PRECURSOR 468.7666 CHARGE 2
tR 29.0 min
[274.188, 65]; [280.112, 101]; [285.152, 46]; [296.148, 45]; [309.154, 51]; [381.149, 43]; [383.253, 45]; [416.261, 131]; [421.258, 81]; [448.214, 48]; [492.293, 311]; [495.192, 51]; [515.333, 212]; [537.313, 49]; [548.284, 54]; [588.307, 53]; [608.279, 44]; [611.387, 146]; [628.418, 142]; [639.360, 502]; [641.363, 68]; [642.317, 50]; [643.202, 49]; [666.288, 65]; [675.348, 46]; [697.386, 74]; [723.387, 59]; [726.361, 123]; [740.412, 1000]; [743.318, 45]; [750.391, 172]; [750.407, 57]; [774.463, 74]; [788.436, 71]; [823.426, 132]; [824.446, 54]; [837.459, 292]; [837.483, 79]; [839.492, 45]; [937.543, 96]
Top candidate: VPTFAFVR (near certain, 99%)
PTMs: none
Formula: C46H69N11O10
Intensity explained: 47%
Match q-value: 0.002
Protein: Up-regulator of cell proliferation (Urgcp, Q5NCI0)
Protein's organism: Mus musculus
Measured neutral mass: 935.519 Da
Matched peaks: 274.19 y2, 421.26 y3, 492.29 y4, 639.36 y5, 740.41 y6, 837.46 y7, 723.39 y6-NH3

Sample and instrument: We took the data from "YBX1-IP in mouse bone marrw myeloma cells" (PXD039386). In terms of species, the sample is from Mus musculus. Recorded for this sample: material: bone marrow myeloma cells; treatment: immunoprecipitation with anti-YBX1 antibody; extract: YBX1 immunoprecipitate, in-gel trypsin digest. enzyme=trypsin. MS2 spectra: CID, acquired on Q Exactive HF.